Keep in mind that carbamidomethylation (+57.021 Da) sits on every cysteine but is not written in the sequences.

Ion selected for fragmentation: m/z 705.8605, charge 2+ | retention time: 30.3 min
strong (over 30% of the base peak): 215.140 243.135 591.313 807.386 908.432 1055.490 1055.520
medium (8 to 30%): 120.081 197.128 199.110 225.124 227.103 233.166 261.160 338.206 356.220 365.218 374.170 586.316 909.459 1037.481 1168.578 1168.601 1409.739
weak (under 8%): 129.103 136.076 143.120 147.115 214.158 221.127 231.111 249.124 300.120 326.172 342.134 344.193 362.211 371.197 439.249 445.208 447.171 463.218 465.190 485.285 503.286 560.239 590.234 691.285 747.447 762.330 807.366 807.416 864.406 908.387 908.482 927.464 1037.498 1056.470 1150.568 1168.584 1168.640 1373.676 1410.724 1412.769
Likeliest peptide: ELLFTTDPEFAK, 0.99
Calculated mass: 1409.7078 Da | Cleavages seen: 7 of 11
Fragment assignments: 120.081 -> imm F, 129.103 -> y1-18, 147.115 -> y1, 215.140 -> a2, 221.127 -> internal FT-28, 225.124 -> b2-18, 227.103 -> internal PE, 231.111 -> internal FT-18, 233.166 -> internal LF-28, 243.135 -> b2, 249.124 -> internal FT, 261.160 -> internal LF, 338.206 -> b3-18, 356.220 -> b3, 365.218 -> y3, 374.170 -> internal PEF, 445.208 -> internal PEFA, 485.285 -> b4-18, 503.286 -> b4, 586.316 -> b5-18, 591.313 -> y5, 807.386 -> y7, 908.432 -> y8, 1037.498 -> y9-18, 1055.490 -> y9, 1150.568 -> y10-18, 1168.584 -> y10

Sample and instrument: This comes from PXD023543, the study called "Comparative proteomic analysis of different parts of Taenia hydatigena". Sample source (organism): Taenia hydatigena. Peptides were produced with trypsin as the protease. The data come from TripleTOF 5600.